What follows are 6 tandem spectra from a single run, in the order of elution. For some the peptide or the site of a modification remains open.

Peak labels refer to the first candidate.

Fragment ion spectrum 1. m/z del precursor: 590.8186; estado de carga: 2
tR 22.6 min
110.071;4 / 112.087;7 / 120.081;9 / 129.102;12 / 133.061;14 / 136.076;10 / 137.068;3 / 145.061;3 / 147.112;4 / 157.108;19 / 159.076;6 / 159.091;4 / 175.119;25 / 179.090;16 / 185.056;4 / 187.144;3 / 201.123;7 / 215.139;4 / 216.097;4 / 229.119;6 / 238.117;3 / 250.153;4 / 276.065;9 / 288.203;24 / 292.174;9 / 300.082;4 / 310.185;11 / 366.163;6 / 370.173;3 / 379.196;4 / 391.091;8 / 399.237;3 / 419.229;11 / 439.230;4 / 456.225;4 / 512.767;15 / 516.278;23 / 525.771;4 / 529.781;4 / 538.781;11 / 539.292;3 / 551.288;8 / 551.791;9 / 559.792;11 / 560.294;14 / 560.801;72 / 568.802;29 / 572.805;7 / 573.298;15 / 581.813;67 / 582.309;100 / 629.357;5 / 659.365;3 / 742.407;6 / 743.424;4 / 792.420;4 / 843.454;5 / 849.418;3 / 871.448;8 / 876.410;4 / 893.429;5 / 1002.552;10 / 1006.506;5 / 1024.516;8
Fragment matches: 175.119 y1, 288.203 y2, 659.365 y5, 215.139 b2, 366.163 b3, 893.429 b7, 1006.506 b8, 157.108 y1-H2O, 399.237 y3-H2O, 525.771 y8-NH3 2+, 876.410 b7-NH3, 187.144 a2, 581.813 prec-H2O 2+, 582.309 prec-NH3 2+, 112.087 immonium R-NH3
First choice: LTERLEELR with a sodium ion in place of a proton (+21.982 Da); the site is not settled (prob. 0.45)

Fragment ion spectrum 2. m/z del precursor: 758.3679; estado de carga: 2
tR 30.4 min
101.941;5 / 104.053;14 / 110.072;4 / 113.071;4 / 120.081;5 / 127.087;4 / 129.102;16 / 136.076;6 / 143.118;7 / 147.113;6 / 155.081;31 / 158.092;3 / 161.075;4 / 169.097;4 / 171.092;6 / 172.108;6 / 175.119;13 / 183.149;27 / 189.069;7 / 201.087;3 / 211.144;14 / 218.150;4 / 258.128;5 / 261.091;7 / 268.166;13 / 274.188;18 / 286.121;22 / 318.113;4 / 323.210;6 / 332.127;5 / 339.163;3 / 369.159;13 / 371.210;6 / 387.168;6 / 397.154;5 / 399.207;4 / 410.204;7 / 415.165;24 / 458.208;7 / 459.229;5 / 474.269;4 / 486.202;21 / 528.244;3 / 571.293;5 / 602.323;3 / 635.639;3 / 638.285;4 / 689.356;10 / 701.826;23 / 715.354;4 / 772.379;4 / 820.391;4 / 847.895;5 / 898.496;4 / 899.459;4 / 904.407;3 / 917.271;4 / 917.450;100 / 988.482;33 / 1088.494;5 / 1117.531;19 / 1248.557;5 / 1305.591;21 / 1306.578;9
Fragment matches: 175.119 y1, 274.188 y2, 474.269 y4, 602.323 y5, 689.356 y6, 820.391 y7, 917.450 y8, 459.229 y8 2+, 988.482 y9, 1117.531 y10, 1248.557 y11, 1305.591 y12, 701.826 y13 2+, 211.144 b2, 268.166 b3, 399.207 b4, 528.244 b5, 158.092 y1-NH3, 183.149 a2, 371.210 a4, 127.087 PG-CO internal, 155.081 PG internal, 161.075 GM-CO internal, 169.097 AP internal, 189.069 GM internal, 201.087 EA internal, 261.091 ME internal, 286.121 PGM internal, 318.113 GME internal, 332.127 MEA internal, 387.168 APMS internal, 415.165 PGME internal, 486.202 PGMEA internal, 104.053 immonium M
First choice: IPGMEAPMSQAQ[+0.9840]VR (prob. 0.90); or IPGMEAPMSQ[+0.9840]AQVR (prob. 0.05)
The fragments leave the site open.

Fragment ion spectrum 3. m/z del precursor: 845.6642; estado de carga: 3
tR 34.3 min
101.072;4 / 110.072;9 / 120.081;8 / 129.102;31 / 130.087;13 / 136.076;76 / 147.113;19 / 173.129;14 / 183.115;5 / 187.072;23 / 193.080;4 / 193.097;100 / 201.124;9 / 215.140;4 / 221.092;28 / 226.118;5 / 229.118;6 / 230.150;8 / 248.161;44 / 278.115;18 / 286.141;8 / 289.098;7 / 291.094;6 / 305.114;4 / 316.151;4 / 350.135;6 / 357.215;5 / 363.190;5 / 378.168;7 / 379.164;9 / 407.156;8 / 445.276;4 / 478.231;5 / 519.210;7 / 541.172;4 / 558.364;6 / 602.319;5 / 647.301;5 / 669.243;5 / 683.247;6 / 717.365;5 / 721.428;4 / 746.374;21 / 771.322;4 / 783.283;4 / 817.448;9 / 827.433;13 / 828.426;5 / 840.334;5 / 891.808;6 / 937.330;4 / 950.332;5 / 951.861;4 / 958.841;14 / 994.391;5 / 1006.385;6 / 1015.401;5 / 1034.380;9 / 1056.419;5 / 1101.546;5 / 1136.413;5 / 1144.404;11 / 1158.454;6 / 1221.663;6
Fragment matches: 147.113 y1, 248.161 y2, 363.190 y3, 771.322 y6, 669.243 y11 2+, 958.841 y16 2+, 1015.401 y17 2+, 221.092 b2, 278.115 b3, 407.156 b4, 129.102 y1-H2O, 130.087 y1-NH3, 230.150 y2-H2O, 950.332 y16-NH3 2+, 1006.385 y17-H2O 2+, 1056.419 y18-NH3 2+, 193.097 a2, 379.164 a4, 187.072 GE internal, 201.124 EV-CO internal, 215.140 LT internal, 229.118 EV internal, 286.141 GEV internal, 350.135 YGE internal, 101.072 immonium Q, 120.081 immonium F, 136.076 immonium Y
First choice: GYGEVLTTC[+57.0215]C[+57.0215]GEAEAQTC[+57.0215]FDTK plus a calcium ion in place of two protons (+37.947 Da), site not determined (prob. 0.40)

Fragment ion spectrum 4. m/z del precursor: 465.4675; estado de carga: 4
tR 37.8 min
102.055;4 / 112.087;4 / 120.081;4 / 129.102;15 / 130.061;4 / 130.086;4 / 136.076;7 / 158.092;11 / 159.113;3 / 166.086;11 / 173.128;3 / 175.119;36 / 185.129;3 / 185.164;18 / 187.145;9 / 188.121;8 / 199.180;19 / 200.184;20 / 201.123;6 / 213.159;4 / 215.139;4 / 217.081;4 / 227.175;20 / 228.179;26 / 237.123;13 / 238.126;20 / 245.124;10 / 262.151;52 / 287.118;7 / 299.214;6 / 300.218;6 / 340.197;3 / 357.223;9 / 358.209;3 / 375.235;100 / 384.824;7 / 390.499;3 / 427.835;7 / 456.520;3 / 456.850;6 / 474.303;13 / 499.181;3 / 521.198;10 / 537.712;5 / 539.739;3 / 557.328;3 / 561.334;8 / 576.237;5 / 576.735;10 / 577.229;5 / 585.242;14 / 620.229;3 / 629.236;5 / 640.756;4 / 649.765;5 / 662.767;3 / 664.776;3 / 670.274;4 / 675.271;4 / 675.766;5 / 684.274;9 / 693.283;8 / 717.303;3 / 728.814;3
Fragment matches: 175.119 y1, 262.151 y2, 375.235 y3, 188.121 y3 2+, 474.303 y4, 561.334 y5, 537.712 y9 2+, 557.328 b5, 649.765 b11 2+, 693.283 b12 2+, 158.092 y1-NH3, 245.124 y2-NH3, 357.223 y3-H2O, 358.209 y3-NH3, 640.756 b11-H2O 2+, 684.274 b12-H2O 2+, 173.128 LS-CO internal, 185.164 LV-CO internal, 187.145 TL-CO internal, 201.123 LS internal, 213.159 LV internal, 215.139 TL internal, 102.055 immonium E, 112.087 immonium R-NH3
First choice: KTLVDEVC[+57.0215]ADESVLSR and a calcium ion in place of two protons (+37.947 Da), position not fixed by the fragments (prob. 0.40)

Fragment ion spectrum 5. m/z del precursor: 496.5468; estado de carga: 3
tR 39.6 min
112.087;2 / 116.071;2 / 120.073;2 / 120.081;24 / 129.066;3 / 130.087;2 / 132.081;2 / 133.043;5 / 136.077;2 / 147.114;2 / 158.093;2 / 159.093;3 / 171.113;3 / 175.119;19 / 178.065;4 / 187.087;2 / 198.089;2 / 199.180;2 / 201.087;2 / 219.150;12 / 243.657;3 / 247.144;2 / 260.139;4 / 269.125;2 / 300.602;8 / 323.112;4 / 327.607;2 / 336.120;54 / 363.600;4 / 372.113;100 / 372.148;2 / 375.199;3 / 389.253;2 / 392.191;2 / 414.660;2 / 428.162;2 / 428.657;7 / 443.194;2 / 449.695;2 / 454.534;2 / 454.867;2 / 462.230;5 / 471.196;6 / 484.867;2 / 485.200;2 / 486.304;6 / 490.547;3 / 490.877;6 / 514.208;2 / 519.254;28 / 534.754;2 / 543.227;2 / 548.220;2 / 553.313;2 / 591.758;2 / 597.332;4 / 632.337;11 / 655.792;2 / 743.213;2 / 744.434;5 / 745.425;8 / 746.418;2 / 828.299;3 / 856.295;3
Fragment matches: 175.119 y1, 375.199 y3, 462.230 y4, 519.254 y5, 632.337 y6, 745.425 y7, 449.695 y8 2+, 534.754 y10 2+, 743.213 b6, 856.295 b7, 158.093 y1-NH3, 591.758 y11-NH3 2+, 655.792 y12-NH3 2+, 133.043 a1, 490.547 prec-H2O 3+, 490.877 prec-NH3 3+, 112.087 immonium R-NH3
First choice: C[+57.0215]QMGLDLLGSAER + a calcium ion in place of two protons (+37.947 Da) (site open) (prob. 0.90)

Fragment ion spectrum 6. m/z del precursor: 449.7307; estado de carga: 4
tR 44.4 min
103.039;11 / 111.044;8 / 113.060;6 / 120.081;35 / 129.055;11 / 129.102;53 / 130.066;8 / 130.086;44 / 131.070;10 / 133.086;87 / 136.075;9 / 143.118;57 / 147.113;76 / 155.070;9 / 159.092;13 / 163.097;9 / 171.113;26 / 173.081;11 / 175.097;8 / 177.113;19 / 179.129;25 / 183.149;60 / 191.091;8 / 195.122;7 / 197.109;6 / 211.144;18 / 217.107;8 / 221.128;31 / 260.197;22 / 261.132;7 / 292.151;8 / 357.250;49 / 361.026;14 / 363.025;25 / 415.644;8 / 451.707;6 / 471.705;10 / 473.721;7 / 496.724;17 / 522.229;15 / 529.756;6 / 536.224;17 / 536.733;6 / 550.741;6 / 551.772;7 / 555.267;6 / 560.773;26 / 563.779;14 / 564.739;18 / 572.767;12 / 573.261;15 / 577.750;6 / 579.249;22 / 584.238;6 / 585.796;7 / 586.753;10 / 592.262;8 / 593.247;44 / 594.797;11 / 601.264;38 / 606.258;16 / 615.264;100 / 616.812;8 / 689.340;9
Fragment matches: 147.113 y1, 260.197 y2, 357.250 y3, 179.129 y3 2+, 560.773 y10 2+, 689.340 y13 2+, 171.113 b2, 129.102 y1-H2O, 130.086 y1-NH3, 551.772 y10-H2O 2+, 143.118 a2, 120.081 immonium F
First choice: AVTFSAVPMETGPIPIK + a calcium ion in place of two protons (+37.947 Da) (site open) (prob. 0.40)

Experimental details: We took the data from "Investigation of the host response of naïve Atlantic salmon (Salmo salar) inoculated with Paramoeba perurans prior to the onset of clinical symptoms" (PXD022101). Sample: Salmo salar. Recorded for this sample: material: blood serum. Digestion enzyme: trypsin. Spectra were recorded on Q Exactive using HCD fragmentation.